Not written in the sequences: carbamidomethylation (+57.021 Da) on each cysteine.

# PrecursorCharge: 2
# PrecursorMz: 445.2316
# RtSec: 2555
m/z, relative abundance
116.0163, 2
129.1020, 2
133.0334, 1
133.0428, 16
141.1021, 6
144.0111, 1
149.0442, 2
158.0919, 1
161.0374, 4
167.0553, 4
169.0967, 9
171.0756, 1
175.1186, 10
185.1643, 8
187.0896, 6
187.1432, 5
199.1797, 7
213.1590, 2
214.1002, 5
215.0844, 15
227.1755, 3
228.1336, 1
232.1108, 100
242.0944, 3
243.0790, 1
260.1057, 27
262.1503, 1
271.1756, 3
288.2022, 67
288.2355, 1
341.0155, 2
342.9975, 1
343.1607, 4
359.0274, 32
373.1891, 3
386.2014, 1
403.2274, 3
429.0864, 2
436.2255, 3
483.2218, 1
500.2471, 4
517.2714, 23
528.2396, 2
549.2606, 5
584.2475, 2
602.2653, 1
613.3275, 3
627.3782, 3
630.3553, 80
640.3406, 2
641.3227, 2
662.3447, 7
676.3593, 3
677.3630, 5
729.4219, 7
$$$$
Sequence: CVINDIR [99%]
Modifications: only the fixed ones
Molecular formula: C36H64N12O12S
Precursor error: -0.1 ppm
Backbone bonds with an ion: 6 of 6
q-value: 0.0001
Neutral mass: 888.449 Da
Peak annotations:
175.1186 → y1
288.2022 → y2
403.2274 → y3
517.2714 → y4
630.3553 → y5
729.4219 → y6
260.1057 → b2
373.1891 → b3
158.0919 → y1-NH3
271.1756 → y2-NH3
386.2014 → y3-NH3
500.2471 → y4-NH3
613.3275 → y5-NH3
242.0944 → b2-H2O
584.2475 → b5-H2O
133.0428 → a1
232.1108 → a2
436.2255 → precursor-H2O^2+
185.1643 → int(VI-CO)
213.1590 → int(VI)
228.1336 → int(IN)
343.1607 → int(IND)

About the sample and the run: The sample originates from Marchantia polymorpha. Experimental condition: run type: fraction series; material: thallus with rhizoids; pooled conditions: Tak-1, Tak-2, Mpfer-1, Mpmri-1; extract: strong cation exchange fractionation; fraction: SCX fraction 6. Digestion protease: trypsin. Acquisition: HCD on Q Exactive Plus.